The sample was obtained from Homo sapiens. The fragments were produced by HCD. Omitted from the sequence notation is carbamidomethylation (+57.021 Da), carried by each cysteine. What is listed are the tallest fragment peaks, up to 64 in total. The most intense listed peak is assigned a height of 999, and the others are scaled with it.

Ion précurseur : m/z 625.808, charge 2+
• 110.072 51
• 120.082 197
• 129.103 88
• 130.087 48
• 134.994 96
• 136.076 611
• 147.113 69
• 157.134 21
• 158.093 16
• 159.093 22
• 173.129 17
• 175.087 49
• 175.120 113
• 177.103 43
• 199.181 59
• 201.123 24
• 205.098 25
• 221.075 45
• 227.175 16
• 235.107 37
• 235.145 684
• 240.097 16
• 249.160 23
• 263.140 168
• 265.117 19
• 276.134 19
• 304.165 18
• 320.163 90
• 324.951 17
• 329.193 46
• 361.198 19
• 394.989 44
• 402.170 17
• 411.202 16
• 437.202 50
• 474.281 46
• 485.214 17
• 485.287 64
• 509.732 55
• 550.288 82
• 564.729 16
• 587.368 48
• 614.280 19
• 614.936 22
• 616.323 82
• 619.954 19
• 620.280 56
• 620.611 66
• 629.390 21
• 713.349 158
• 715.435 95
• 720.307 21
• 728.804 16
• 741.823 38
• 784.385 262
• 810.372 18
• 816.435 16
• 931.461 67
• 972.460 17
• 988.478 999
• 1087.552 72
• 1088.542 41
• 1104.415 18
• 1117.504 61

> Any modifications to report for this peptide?
The answer is no.

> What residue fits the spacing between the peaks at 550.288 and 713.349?
The peaks are 163.061 apart, matching tyrosine (Y) with residue mass 163.063.

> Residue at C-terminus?
Arginine [R].

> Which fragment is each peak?
120.082: imm. F, 136.076: imm. Y, 158.093: y(1)-NH3+, 175.120: y(1)+, 177.103: int GF-CO, 205.098: int GF, 235.107: int AY, 235.145: a(2)+, 263.140: b(2)+, 276.134: int GFA, 304.165: int VGF, 320.163: b(3)+, 437.202: y(3)+, 550.288: y(4)+, 713.349: y(5)+, 784.385: y(6)+, 931.461: y(7)+, 988.478: y(8)+, 1087.552: y(9)+

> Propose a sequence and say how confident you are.
YVGFAYLMMR
Confidence in the match: very high